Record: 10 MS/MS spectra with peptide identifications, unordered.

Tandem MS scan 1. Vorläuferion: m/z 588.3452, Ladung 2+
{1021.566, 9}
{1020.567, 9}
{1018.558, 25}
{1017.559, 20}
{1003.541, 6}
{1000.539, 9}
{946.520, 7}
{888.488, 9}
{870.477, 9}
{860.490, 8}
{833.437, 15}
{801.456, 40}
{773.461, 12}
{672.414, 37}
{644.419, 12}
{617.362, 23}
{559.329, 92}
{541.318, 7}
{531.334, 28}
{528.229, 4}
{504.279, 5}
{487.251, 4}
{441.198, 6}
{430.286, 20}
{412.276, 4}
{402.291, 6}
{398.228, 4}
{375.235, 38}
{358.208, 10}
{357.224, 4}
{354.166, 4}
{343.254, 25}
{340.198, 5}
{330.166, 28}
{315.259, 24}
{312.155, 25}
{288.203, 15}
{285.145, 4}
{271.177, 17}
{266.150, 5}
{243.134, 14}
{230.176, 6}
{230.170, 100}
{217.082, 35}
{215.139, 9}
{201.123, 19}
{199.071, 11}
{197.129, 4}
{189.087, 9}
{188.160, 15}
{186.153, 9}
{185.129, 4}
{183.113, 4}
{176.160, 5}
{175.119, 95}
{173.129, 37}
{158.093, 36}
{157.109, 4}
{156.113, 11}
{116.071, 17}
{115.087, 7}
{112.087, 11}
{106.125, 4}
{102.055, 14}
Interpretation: (+229.16)-LSELESLR - firm
Peak labels: E immonium = 102.055 | R-NH3 immonium = 112.087 | y1-H2O = 157.109 | y1-NH3 = 158.093 | internal SL-CO = 173.129 | y1 = 175.119 | internal SL-H2O = 183.113 | internal SE-CO = 189.087 | internal SE-H2O = 199.071 | internal SL = 201.123 | internal EL-CO = 215.139 | internal SE = 217.082 | cleaved tag = 230.170 | internal EL = 243.134 | y2-NH3 = 271.177 | y2 = 288.203 | internal SEL-H2O = 312.155 | a1 = 315.259 | internal SEL = 330.166 | b1 = 343.254 | y3-H2O = 357.224 | y3-NH3 = 358.208 | y3 = 375.235 | a2 = 402.291 | b2-H2O = 412.276 | b2 = 430.286 | y4-NH3 = 487.251 | y4 = 504.279 | a3 = 531.334 | b3-H2O = 541.318 | b3 = 559.329 | y5 = 617.362 | a4 = 644.419 | b4 = 672.414 | a5 = 773.461 | b5 = 801.456 | y7 = 833.437 | a6 = 860.490 | b6-H2O = 870.477 | b6 = 888.488

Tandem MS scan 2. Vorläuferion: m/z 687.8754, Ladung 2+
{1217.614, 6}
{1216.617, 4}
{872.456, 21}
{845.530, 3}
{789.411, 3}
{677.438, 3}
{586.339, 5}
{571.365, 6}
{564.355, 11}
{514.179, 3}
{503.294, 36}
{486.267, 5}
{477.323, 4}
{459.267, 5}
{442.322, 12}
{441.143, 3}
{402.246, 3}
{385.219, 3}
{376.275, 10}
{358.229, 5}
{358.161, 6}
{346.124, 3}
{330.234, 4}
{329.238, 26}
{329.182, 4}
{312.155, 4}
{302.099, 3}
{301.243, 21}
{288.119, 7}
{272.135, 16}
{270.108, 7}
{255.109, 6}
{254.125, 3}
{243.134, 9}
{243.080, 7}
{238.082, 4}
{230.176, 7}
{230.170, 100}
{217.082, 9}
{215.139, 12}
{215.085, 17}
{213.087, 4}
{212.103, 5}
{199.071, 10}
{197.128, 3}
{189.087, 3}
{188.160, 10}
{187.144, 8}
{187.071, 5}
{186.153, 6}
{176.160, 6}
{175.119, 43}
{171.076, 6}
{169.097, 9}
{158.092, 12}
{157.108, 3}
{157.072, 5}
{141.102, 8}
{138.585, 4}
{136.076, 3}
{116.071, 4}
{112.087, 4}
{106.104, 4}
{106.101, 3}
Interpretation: (+229.16)-VLEDADTLNR - firm
Peak labels: R-NH3 immonium = 112.087 | y1-H2O = 157.108 | y1-NH3 = 158.092 | y1 = 175.119 | cleaved tag = 230.170 | internal ADT-H2O = 270.108 | y2-NH3 = 272.135 | internal ADT = 288.119 | a1 = 301.243 | internal DAD = 302.099 | internal TLN = 329.182 | b1 = 329.238 | internal LED = 358.161 | y3-NH3 = 385.219 | y3 = 402.246 | b2 = 442.322 | y4-NH3 = 486.267 | y4 = 503.294 | b3 = 571.365 | b6 = 872.456

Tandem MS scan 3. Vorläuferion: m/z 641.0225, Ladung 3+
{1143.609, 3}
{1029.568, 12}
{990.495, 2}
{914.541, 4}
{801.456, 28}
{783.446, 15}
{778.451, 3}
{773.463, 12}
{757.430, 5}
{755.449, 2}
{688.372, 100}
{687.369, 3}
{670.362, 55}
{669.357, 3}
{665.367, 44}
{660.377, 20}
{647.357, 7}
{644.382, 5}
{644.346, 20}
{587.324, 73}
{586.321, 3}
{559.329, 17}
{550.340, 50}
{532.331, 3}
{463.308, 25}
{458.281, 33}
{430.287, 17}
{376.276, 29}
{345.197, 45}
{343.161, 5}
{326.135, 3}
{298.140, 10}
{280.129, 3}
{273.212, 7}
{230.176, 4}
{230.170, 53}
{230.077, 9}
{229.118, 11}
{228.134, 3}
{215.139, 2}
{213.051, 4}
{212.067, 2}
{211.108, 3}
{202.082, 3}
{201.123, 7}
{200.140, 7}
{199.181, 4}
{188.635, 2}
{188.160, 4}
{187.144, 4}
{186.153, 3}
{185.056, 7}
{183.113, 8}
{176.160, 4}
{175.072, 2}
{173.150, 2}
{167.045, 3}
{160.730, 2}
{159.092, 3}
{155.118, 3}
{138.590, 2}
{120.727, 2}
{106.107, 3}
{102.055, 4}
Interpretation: (+229.16)-DIETILDNLDSSK(+229.16) - firm
Peak labels: E immonium = 102.055 | internal SS = 175.072 | internal TI-CO = 187.144 | internal NL-CO = 200.140 | internal LD-CO = 201.123 | internal DN-CO = 202.082 | internal TI = 215.139 | internal NL = 228.134 | internal LD = 229.118 | internal DN = 230.077 | cleaved tag = 230.170 | internal LDN = 343.161 | b1 = 345.197 | y1 = 376.276 | a2 = 430.287 | b2 = 458.281 | y2 = 463.308 | y3-H2O = 532.331 | y3 = 550.340 | a3 = 559.329 | b3 = 587.324 | y4-H2O = 647.357 | a4 = 660.377 | y4 = 665.367 | b4-H2O = 670.362 | b4 = 688.372 | a5 = 773.463 | y5 = 778.451 | b5-H2O = 783.446 | b5 = 801.456 | b6 = 914.541 | y7-NH3 = 990.495 | b7 = 1029.568 | b8 = 1143.609

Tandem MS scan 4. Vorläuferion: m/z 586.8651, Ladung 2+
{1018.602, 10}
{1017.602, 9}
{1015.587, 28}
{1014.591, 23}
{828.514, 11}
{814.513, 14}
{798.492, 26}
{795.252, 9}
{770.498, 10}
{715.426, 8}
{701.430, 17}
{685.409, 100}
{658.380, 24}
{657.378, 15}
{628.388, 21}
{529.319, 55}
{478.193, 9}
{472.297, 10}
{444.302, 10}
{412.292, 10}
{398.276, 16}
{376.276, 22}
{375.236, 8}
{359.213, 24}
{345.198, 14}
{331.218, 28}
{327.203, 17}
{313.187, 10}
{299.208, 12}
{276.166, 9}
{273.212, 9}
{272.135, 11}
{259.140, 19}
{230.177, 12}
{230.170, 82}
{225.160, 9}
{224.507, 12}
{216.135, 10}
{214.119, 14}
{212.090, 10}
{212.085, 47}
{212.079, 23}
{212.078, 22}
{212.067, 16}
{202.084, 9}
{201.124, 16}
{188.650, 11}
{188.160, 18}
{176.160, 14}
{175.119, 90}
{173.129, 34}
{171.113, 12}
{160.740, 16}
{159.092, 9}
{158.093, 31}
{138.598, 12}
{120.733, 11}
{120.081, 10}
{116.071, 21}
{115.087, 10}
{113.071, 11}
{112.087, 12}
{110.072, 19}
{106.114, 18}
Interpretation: (+229.16)-ELGVGLVTR - firm
Peak labels: R-NH3 immonium = 112.087 | y1-NH3 = 158.093 | y1 = 175.119 | internal GVG = 214.119 | cleaved tag = 230.170 | y2-NH3 = 259.140 | y2 = 276.166 | internal LGVG = 327.203 | a1 = 331.218 | b1 = 359.213 | y3 = 375.236 | a2 = 444.302 | b2 = 472.297 | b3 = 529.319 | b4 = 628.388 | b5 = 685.409 | y7 = 701.430 | a6 = 770.498 | b6 = 798.492 | y8 = 814.513

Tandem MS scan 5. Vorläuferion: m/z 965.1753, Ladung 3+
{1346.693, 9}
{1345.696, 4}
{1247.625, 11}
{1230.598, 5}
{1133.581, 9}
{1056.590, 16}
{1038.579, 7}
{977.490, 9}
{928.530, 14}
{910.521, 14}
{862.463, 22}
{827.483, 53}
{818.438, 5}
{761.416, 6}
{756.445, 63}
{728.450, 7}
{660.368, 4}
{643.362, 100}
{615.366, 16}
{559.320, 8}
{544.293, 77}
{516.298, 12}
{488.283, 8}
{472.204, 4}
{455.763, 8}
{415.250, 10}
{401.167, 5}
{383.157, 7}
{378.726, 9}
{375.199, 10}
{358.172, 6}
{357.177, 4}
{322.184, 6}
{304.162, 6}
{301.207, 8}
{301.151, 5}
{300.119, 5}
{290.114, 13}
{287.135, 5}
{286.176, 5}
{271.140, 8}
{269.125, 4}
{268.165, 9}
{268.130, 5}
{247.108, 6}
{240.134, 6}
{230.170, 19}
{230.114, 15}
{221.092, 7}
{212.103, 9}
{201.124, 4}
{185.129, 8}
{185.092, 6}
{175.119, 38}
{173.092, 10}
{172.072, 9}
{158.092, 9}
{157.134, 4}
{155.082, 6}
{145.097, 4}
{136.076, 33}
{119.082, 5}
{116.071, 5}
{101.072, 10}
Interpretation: (+229.16)-ANEVLATQYGSLAVNGVDTTTALAER - firm
Peak labels: Q immonium = 101.072 | Y immonium = 136.076 | internal AT-CO = 145.097 | internal AT-H2O = 155.082 | internal LA-CO = 157.134 | y1-NH3 = 158.092 | internal NG = 172.072 | internal AT = 173.092 | y1 = 175.119 | internal LA = 185.129 | internal SL = 201.124 | internal TQ-H2O = 212.103 | internal YG = 221.092 | internal TQ = 230.114 | cleaved tag = 230.170 | internal LAT-H2O = 268.165 | internal VNG = 271.140 | internal LAT = 286.176 | y2-NH3 = 287.135 | internal ATQ = 301.151 | b1 = 301.207 | y2 = 304.162 | y3-NH3 = 358.172 | y3 = 375.199 | b2 = 415.250 | y4 = 488.283 | a3 = 516.298 | b3 = 544.293 | y5 = 559.320 | a4 = 615.366 | b4 = 643.362 | y6 = 660.368 | a5 = 728.450 | b5 = 756.445 | y7 = 761.416 | b6 = 827.483 | y8 = 862.463 | b7-H2O = 910.521 | b7 = 928.530 | y9 = 977.490 | b8-H2O = 1038.579 | b8 = 1056.590 | y11 = 1133.581 | y12-NH3 = 1230.598 | y12 = 1247.625 | b11-H2O = 1345.696 | y13 = 1346.693

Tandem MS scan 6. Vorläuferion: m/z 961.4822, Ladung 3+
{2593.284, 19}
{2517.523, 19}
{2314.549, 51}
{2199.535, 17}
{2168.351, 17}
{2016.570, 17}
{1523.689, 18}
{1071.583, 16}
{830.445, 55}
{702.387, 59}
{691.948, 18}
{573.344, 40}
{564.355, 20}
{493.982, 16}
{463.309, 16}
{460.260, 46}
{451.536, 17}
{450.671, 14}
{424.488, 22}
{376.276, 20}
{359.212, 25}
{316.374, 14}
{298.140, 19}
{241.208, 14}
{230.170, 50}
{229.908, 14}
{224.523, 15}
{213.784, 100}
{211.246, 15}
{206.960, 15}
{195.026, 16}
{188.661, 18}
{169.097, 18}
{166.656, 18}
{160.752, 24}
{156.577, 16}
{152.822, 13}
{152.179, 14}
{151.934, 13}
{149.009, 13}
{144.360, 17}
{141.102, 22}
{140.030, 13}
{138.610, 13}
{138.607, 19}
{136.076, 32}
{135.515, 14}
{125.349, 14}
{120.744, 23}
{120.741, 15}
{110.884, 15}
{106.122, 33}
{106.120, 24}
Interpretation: (+229.16)-ETLEQLQQDYQPAEEEASTSK(+229.16) - good
Peak labels: Y immonium = 136.076 | cleaved tag = 230.170 | internal PAE = 298.140 | b1 = 359.212 | y1 = 376.276 | b2 = 460.260 | y2 = 463.309 | y3 = 564.355 | b3 = 573.344 | b4 = 702.387 | b5 = 830.445 | b7 = 1071.583

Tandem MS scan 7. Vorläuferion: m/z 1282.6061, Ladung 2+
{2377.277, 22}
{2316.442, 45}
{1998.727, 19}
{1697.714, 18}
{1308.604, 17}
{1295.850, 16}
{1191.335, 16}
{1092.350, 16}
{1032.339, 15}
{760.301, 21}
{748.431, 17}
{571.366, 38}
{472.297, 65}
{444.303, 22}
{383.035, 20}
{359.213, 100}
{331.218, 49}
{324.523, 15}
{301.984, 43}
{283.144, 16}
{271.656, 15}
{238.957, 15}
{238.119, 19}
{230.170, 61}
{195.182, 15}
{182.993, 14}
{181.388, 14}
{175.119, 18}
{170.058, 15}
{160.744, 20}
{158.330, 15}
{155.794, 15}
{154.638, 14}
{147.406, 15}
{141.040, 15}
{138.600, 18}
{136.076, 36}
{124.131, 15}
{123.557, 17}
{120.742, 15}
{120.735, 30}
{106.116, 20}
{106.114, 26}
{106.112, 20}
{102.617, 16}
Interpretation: (+229.16)-ELVYFEMDPTGELNEYTER - good
Peak labels: Y immonium = 136.076 | y1 = 175.119 | cleaved tag = 230.170 | a1 = 331.218 | b1 = 359.213 | a2 = 444.303 | b2 = 472.297 | b3 = 571.366 | y11 = 1308.604

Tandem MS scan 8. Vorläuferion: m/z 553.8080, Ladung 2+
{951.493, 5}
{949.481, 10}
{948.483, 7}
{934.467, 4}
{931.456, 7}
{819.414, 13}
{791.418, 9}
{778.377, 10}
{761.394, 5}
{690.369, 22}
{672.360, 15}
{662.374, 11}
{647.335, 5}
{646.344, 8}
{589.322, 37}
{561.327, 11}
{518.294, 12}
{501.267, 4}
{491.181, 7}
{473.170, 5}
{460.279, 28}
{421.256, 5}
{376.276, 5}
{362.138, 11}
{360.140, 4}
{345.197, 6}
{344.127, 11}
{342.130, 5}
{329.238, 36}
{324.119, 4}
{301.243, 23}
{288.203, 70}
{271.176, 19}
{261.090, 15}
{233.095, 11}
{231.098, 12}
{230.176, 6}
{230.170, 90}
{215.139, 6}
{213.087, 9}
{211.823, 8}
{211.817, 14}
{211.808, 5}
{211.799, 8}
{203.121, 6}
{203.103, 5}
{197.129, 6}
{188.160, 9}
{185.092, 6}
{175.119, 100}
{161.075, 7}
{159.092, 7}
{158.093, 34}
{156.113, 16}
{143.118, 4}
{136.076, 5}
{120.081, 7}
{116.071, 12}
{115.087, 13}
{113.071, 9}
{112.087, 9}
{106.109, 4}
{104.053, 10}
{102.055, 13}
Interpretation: (+229.16)-VMETEIR - firm
Peak labels: E immonium = 102.055 | M immonium = 104.053 | R-NH3 immonium = 112.087 | y1-NH3 = 158.093 | y1 = 175.119 | internal ET-CO = 203.103 | internal ET-H2O = 213.087 | cleaved tag = 230.170 | internal ET = 231.098 | internal ME-CO = 233.095 | internal ME = 261.090 | y2-NH3 = 271.176 | y2 = 288.203 | a1 = 301.243 | b1 = 329.238 | internal ETE-H2O = 342.130 | internal MET-H2O = 344.127 | internal ETE = 360.140 | internal MET = 362.138 | b2 = 460.279 | internal METE = 491.181 | y4-NH3 = 501.267 | y4 = 518.294 | a3 = 561.327 | b3 = 589.322 | y5 = 647.335 | a4 = 662.374 | b4-H2O = 672.360 | b4 = 690.369 | y6 = 778.377 | a5 = 791.418 | b5 = 819.414

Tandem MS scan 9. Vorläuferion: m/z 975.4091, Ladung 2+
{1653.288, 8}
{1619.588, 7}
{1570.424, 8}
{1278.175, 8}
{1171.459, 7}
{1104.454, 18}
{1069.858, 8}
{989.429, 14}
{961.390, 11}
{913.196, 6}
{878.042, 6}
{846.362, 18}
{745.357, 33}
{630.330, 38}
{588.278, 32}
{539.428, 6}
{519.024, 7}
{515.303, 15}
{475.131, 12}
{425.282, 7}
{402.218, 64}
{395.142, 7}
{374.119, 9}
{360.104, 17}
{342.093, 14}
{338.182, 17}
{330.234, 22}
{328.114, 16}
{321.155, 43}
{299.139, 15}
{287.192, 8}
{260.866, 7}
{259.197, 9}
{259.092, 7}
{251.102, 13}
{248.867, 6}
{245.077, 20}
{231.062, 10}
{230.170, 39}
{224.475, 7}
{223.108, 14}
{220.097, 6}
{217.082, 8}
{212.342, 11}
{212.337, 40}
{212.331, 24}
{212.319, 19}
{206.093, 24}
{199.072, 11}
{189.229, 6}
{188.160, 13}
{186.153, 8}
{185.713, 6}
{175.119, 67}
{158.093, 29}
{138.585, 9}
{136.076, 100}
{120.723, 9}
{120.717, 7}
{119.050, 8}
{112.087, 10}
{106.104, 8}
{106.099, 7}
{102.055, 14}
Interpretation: (+229.16)-GDIDDEDDEESYYR - firm
Peak labels: E immonium = 102.055 | R-NH3 immonium = 112.087 | Y immonium = 136.076 | y1-NH3 = 158.093 | y1 = 175.119 | internal ES-H2O = 199.072 | internal ES = 217.082 | internal SY-CO = 223.108 | cleaved tag = 230.170 | internal DD = 231.062 | internal DE = 245.077 | internal SY = 251.102 | internal EE = 259.092 | a1 = 259.197 | b1 = 287.192 | y2-NH3 = 321.155 | y2 = 338.182 | internal DDE-H2O = 342.093 | internal DDE = 360.104 | internal DEE = 374.119 | b2 = 402.218 | internal DDED = 475.131 | b3 = 515.303 | y4 = 588.278 | b4 = 630.330 | b5 = 745.357 | y6 = 846.362 | y7 = 961.390 | b7 = 989.429 | b8 = 1104.454

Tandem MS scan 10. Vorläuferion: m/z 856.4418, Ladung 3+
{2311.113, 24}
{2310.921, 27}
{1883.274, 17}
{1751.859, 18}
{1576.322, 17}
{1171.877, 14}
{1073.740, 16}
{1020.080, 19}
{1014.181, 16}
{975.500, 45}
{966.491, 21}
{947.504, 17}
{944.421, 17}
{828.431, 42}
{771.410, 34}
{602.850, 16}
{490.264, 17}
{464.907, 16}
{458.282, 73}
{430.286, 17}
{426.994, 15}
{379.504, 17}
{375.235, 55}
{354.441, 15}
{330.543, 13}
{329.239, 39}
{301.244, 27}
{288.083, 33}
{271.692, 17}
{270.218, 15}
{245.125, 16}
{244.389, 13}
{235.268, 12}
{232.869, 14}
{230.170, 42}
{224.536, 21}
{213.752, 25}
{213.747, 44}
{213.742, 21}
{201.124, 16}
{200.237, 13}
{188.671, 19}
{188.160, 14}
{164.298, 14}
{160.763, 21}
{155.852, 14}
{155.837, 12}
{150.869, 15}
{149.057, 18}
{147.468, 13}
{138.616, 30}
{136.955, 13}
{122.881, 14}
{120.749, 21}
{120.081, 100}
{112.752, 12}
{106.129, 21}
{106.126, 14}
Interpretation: (+229.16)-VEPSEGFIDGDLIESFLDLSR - good
Peak labels: F immonium = 120.081 | cleaved tag = 230.170 | y2-NH3 = 245.125 | internal DGD = 288.083 | a1 = 301.244 | b1 = 329.239 | y3 = 375.235 | a2 = 430.286 | b2 = 458.282 | y4 = 490.264 | b5 = 771.410 | b6 = 828.431 | a7 = 947.504 | y8 = 966.491 | b7 = 975.500

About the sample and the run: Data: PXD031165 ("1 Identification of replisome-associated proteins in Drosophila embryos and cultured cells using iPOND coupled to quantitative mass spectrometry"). Species sampled: Drosophila melanogaster. Conditions of this sample: material: whole embryos; time: 3-5 h after egg laying (post-MZT); extract: iPOND streptavidin pull-down of EdU-labelled nascent chromatin; multiplexed conditions: EdU pulse and thymidine chase replicates. The digestion used trypsin. Fragmentation: HCD.